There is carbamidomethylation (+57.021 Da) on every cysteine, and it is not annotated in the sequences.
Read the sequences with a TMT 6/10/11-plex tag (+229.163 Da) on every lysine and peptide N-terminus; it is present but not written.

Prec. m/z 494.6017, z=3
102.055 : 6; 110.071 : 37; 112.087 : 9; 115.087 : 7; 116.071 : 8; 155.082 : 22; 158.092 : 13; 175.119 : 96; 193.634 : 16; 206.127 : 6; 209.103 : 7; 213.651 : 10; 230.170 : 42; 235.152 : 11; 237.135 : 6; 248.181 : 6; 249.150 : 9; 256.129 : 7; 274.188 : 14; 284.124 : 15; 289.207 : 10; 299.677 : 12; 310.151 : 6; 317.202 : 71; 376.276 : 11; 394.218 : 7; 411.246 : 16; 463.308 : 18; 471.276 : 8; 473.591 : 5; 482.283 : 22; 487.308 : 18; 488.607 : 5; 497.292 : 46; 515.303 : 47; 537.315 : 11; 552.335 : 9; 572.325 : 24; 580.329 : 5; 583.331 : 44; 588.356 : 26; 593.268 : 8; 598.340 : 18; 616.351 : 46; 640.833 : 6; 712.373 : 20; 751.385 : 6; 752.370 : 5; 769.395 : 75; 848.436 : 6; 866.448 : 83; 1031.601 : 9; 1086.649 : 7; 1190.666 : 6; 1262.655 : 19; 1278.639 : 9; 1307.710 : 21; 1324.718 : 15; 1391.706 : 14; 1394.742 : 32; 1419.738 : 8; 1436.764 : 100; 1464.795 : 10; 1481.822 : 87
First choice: SPTTPGETAHVR (99%)
Modifications: only the fixed ones; Molecular formula: C60[13C]4H105N18[15N]O21; Error: -0.3 ppm; Share of listed intensity explained: 62%; Backbone bonds with an ion: 10 of 11; Measured neutral mass: 1480.783 Da; Stretches of unproven order: P2-T3
Identified fragments: {"imm E": 102.055, "imm H": 110.071, "imm R-NH3": 112.087, "PG internal": 155.082, "y1-NH3": 158.092, "y1": 175.119, "y3++": 206.127, "AH internal": 209.103, "tag ion": 230.170, "HV internal": 237.135, "TPG internal": 256.129, "y2": 274.188, "PGE internal": 284.124, "a1": 289.207, "TAH internal": 310.151, "b1": 317.202, "y3-NH3": 394.218, "y3": 411.246, "y4": 482.283, "a3": 487.308, "b3-H2O": 497.292, "b3": 515.303, "y5": 583.331, "a4": 588.356, "PGETAH internal": 593.268, "b4-H2O": 598.340, "b4": 616.351, "y6": 712.373, "y7-H2O": 751.385, "y7-NH3": 752.370, "y7": 769.395, "y8-H2O": 848.436, "y8": 866.448}

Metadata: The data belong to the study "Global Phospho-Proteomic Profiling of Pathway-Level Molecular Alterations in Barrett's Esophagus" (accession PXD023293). The material is from Homo sapiens. Conditions of this sample: material: esophageal biopsy; multiplexed: Barrett's esophagus, paired adjacent normal and non-Barrett's control biopsies. Protein digestion was performed with trypsin. The instrument was Q Exactive HF-X. Processing: isotope clusters collapsed and converted to charge 1; other peaks left as measured.